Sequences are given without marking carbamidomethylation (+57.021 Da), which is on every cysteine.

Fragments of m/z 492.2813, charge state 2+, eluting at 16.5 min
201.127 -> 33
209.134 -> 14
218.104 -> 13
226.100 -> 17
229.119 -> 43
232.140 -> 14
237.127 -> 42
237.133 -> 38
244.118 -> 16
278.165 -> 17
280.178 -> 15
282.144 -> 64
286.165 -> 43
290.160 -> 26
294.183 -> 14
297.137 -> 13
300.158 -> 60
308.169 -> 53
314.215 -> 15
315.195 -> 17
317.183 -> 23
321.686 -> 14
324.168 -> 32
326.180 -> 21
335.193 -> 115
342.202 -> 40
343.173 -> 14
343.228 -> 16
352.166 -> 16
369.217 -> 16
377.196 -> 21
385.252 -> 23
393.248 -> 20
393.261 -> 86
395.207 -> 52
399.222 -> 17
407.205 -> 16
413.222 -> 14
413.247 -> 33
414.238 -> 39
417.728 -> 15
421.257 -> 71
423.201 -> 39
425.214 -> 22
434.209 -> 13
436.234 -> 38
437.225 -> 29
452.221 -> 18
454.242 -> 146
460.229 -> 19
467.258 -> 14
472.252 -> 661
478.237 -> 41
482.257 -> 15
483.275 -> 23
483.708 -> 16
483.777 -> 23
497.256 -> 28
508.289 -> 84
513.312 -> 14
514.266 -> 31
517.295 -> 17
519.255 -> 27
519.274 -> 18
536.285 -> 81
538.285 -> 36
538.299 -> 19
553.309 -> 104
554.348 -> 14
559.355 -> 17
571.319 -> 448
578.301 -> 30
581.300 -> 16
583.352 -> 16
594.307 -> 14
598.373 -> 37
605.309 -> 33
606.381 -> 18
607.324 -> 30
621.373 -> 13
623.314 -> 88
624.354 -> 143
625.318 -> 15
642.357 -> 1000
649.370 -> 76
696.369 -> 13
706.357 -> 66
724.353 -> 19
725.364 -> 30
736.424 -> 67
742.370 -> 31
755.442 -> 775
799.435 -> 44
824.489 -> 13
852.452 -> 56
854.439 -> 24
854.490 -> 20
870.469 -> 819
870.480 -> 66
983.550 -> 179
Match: IDIAVHSTK
Confidence: 0.99
Modified residues: none; Molecular formula: C43H74N12O14; Calculated monoisotopic mass: 982.5447 Da; Explained intensity: 72%; Backbone bonds with an ion: 6 of 8; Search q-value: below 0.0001; Measured neutral mass: 982.548 Da; Order not fixed by the main ion series: S7-K9
Fragment assignments: 642.36 [y6]; 870.47 [y8]; 755.44 [y7]; 472.25 [y4]; 571.32 [y5]; 983.55 [precursor]; 454.24 [y4-H2O]; 624.35 [y6-H2O]; 335.19 [y3]; 553.31 [y5-H2O]; 649.37 [b6]; 421.26 [internal-IAVH]; 300.16 [internal-DIA]; 852.45 [y8-H2O]; 395.21 [internal-AVHS]; 229.12 [b2]; 286.17 [y5²⁺]; 342.20 [b3]; 237.13 [internal-VH]; 413.25 [b4]; 201.13 [a2]; 324.17 [internal-VHS]; 317.18 [y3-H2O]; 483.78 [precursor-H2O²⁺ isotope]; 483.28 [precursor-H2O²⁺]; 425.21 [internal-VHST]; 399.22 [internal-DIAV]; 369.22 [y7-H2O²⁺]; 321.69 [y6²⁺]; 621.37 [a6]

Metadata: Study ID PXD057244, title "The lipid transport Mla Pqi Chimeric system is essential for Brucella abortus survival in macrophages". organism=Brucella abortus. Sample conditions: material: cell lysate; extract: Strep-tag affinity pull-down of MpcA (MagStrep XT beads). The protein sample was treated with trypsin for digestion. The spectra were recorded on timsTOF Pro.